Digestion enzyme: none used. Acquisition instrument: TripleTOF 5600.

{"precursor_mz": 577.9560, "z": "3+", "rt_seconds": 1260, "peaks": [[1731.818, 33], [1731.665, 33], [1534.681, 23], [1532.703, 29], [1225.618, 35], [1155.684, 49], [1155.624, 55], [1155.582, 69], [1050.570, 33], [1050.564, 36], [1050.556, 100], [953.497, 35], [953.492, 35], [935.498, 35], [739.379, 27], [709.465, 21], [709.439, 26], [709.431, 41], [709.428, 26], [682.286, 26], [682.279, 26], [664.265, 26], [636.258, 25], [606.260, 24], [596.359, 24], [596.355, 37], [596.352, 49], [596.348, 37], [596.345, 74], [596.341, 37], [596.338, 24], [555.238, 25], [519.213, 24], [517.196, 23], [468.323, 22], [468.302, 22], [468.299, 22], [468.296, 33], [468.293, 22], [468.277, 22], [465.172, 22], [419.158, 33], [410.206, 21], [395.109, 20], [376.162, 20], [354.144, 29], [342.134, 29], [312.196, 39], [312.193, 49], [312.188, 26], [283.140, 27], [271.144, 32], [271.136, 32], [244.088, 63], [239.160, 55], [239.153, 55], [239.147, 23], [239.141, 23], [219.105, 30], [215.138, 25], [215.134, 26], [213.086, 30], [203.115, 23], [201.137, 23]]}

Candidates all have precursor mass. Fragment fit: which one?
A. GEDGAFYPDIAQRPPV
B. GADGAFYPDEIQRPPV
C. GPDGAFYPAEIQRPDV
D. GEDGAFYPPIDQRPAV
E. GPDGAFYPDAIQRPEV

GADGAFYPDEIQRPPV, choice B.

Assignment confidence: 0.99
Peak identities:
- 215.138: y(2)
- 312.193: y(3)
- 468.293: y(4)
- 596.352: y(5)
- 709.439: y(6)
- 953.497: y(8)
- 1050.556: y(9)
- 244.088: b(3)
- 519.213: b(6)
- 682.286: b(7)
- 935.498: y(8)-H2O
- 354.144: b(5)-H2O
- 664.265: b(7)-H2O
- 1731.818: prec
- 342.134: PDE internal
- 739.379: PDEIQR internal